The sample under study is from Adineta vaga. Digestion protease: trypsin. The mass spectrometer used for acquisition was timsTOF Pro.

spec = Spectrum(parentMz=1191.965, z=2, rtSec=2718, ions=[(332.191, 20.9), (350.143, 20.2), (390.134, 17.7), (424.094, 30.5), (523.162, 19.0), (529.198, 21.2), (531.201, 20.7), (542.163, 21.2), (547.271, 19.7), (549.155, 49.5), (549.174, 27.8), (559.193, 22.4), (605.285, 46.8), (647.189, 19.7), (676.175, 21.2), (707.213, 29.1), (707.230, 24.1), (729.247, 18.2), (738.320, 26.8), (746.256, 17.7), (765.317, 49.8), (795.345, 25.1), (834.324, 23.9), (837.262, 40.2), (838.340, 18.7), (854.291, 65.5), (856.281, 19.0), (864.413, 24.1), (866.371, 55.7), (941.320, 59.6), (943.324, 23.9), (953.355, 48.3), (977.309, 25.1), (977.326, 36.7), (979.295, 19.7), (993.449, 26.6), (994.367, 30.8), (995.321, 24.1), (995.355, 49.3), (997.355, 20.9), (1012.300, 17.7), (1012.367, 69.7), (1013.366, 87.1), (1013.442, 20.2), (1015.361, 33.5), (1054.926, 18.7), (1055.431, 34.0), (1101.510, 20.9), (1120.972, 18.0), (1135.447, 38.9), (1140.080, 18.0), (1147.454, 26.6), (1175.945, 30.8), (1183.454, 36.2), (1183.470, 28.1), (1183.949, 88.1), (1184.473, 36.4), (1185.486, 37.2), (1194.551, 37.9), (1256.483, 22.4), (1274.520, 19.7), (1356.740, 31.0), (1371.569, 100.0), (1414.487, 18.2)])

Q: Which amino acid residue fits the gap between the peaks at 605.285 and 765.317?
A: The gap is 160.032, which matches cysteine (C) with carbamidomethylation, residue mass 160.031.

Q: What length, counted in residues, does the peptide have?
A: The peptide has 21 residues.

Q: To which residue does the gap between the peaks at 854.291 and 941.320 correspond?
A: The gap comes to 87.029. The residue that fits is serine (S), residue mass 87.032.

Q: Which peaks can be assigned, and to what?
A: 332.191 [y3], 605.285 [y6], 765.317 [y7], 866.371 [y8], 1274.520 [y11], 1371.569 [y12], 1054.926 [y19^2], 549.155 [b4], 707.230 [b6], 854.291 [b7], 941.320 [b8], 1012.367 [b9], 1256.483 [b11], 837.262 [b7-NH3], 994.367 [b9-H2O], 995.321 [b9-NH3], 1183.454 [precursor-NH3^2], 523.162 [int TC[Carbamidomethyl]TC[Carbamidomethyl]], 1013.366 [b9 M+1], 1055.431 [y19^2 M+1], 1183.949 [precursor-NH3^2 M+1]

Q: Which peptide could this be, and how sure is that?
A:
1. NC[Carbamidomethyl]NC[Carbamidomethyl]TGFSAPFTC[Carbamidomethyl]TC[Carbamidomethyl]GESANK (0.99)

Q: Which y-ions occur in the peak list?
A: y3, y6, y7, y8, y11, y12 and y19.

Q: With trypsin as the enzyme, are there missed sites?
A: No, none.

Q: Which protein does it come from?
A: Protein FAM221A (EDS130_LOCUS8620, A0A815Z5D6, Adineta ricciae), residues 155 to 175; the same sequence is also encoded elsewhere (other genes: 5).